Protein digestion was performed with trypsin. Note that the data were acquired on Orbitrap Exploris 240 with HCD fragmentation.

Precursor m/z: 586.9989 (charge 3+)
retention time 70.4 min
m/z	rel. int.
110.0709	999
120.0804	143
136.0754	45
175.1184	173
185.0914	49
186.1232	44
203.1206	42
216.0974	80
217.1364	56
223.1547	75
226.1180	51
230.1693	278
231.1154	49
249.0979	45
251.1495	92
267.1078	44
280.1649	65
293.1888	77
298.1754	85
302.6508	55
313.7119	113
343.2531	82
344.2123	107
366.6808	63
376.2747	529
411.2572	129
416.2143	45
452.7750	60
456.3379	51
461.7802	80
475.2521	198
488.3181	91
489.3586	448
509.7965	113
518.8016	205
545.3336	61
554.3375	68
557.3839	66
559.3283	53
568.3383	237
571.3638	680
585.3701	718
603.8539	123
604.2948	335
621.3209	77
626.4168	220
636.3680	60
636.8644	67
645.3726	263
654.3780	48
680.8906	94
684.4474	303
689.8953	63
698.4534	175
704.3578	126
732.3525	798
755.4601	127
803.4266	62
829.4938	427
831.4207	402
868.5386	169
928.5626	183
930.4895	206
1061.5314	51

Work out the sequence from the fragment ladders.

The 3+ precursor ion, m/z 586.9989, has neutral mass 1757.975 Da.

Here is the y series, read from the C-terminus and starting from water plus a proton (19.018):
y1 175.1184: +156.1006 = R
y ion 488.3181: +313.1997 = residues not identified by this step
y ion 585.3701: +97.0520 = P
y ion 698.4534: +113.0833 = L/I
y ion 829.4938: +131.0404 = M
y ion 928.5626: +99.0688 = V
What is left from the last y ion to MH+: 830.42 = residues not identified by this step

We read the b series from the N-terminus, starting from a proton (1.007):
b1 344.2123: +343.2050 = N with the terminal +229.16
b2 475.2521: +131.0398 = M
b3 604.2948: +129.0427 = E
b4 732.3525: +128.0577 = Q
b5 831.4207: +99.0682 = V
b6 930.4895: +99.0688 = V
b7 1061.5314: +131.0419 = M

Together the steps give [+229.1629]-NMEQVVMLP[gap 313.1997]R, with each open stretch written as its mass. Each L may be isoleucine.

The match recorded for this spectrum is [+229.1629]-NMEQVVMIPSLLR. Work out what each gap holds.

Gap 313.1997 -> SLL (313.200)
Calculated mass 1757.973 Da; observed 1757.975 Da.

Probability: 0.99
Peak identities:
* 175.12 = y1
* 230.17 = intact tag
* 280.16 = int(IPS-H2O)
* 293.19 = y5 2+
* 298.18 = int(IPS)
* 344.21 = b1
* 411.26 = int(IPSL)
* 475.25 = b2
* 488.32 = y4
* 568.34 = y5-NH3
* 585.37 = y5
* 604.29 = b3
* 698.45 = y6
* 704.36 = a4
* 732.35 = b4
* 803.43 = a5
* 829.49 = y7
* 831.42 = b5
* 928.56 = y8
* 930.49 = b6
* 1061.53 = b7
Probable co-eluting peptide: [+229.1629]-LIDLHTNVATAVLEHIK[+229.1629] (4+, m/z 587.10): y1 376.27, b2 456.34, y2 489.36, b3 571.36, y3 626.42, b4 684.45, y4 755.46, y5 868.54